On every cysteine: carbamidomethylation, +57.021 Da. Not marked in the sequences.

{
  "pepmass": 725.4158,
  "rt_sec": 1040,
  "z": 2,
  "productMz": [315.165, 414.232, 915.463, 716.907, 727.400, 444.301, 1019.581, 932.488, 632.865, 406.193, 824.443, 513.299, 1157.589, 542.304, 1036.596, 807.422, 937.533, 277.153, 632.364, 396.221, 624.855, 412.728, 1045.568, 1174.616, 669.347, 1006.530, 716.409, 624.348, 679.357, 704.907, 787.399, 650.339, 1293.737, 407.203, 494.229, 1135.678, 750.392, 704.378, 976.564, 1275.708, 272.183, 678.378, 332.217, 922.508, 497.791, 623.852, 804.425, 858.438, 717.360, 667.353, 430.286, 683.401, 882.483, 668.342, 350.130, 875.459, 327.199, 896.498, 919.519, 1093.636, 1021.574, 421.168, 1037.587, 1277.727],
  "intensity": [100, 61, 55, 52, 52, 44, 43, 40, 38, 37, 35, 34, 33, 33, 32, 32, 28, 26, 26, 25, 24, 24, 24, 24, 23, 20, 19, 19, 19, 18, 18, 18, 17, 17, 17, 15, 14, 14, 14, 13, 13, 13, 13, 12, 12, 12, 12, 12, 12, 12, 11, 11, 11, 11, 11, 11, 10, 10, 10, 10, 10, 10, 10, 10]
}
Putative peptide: SVQVVLGAHDLRR [99%]
PTMs: none
Chemical formula: C62H108N22O18
Monoisotopic mass: 1448.8212 Da
Precursor mass error: -2.9 ppm
Bond coverage: 8 of 12
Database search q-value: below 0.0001
Observed mass: 1448.817 Da
Peak assignments:
444.30 y3
824.44 y7
412.73 y7++
937.53 y8
1036.60 y9
1135.68 y10
632.36 y11++
315.17 b3
414.23 b4
513.30 b5
683.40 b7
1006.53 b10
1275.71 b12
542.30 y4-NH3
678.38 y5-H2O
679.36 y5-NH3
750.39 y6-NH3
807.42 y7-NH3
919.52 y8-H2O
1019.58 y9-NH3
623.85 y11-NH3++
396.22 b4-H2O
716.41 p-H2O++
716.91 p-NH3++
327.20 internal VQV
632.87 y11++ M+1
Probable second peptide in the scan: LYEIGAGTSEVRR (2+, m/z 725.89): b2 277.15, b3 406.19, y3 430.29, y7 804.43, y8 875.46, y9 932.49, y10 1045.57, y11 1174.62

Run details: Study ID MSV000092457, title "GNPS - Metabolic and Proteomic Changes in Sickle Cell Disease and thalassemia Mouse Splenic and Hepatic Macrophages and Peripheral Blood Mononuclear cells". The sample was prepared from Mus musculus. Sample conditions: material: spleen macrophages; health: beta-thalassemia; genotype: Hbbth3/+ (heterozygous beta1/beta2 globin deletion). Digestion: trypsin. Mass spectrometer used: timsTOF Pro 2.